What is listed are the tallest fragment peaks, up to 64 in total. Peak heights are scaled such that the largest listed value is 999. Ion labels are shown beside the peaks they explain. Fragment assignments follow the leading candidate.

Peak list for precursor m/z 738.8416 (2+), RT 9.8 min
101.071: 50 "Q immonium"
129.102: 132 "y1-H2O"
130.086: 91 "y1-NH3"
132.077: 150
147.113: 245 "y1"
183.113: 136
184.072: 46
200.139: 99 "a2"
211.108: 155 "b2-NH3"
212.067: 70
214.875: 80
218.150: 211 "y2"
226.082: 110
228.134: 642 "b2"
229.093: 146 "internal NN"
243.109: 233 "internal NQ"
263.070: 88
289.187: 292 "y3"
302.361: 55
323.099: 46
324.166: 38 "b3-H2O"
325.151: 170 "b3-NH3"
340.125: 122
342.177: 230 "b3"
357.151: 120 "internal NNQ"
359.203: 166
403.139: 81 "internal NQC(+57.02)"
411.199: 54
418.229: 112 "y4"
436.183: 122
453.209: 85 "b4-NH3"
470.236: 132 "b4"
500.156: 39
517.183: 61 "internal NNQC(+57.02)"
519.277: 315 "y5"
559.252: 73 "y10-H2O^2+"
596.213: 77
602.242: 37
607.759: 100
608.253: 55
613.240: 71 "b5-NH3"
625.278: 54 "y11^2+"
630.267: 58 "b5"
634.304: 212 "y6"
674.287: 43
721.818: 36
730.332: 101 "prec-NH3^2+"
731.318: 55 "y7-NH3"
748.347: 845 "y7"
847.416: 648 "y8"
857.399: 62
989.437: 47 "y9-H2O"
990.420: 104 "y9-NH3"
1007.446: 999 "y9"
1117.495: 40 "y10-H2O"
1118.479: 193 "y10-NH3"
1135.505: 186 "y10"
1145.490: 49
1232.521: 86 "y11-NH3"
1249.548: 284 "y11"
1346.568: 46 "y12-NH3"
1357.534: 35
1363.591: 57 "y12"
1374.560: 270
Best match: INNQC(+57.02)VNDTEAAK
P(correct): 0.99
Elemental formula: C58H97N19O24S | Mass error: +0.8 ppm | Explained intensity: 79% | Protein match: Sn-glycerol-3-phosphate ABC transporter ATP-binding protein UgpC (ugpC, A0A128ZK15) | Protein positions: 62-74 | Specificity: one end was not made by the enzyme | Stretches of unproven order: none

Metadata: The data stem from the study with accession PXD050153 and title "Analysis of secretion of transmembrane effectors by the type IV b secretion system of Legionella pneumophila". The sample was sourced from Legionella pneumophila. Sucrose gradient membrane fractionation into 12 fractions, optional 8 M urea extraction, SDS-PAGE, in-gel trypsin/chymotrypsin digestion; Easy-nLC 1200 reversed phase 57 or 87 min gradient, Q Exactive HF data-dependent HCD. Proteins were digested with trypsin. The experiment used HCD for fragmentation.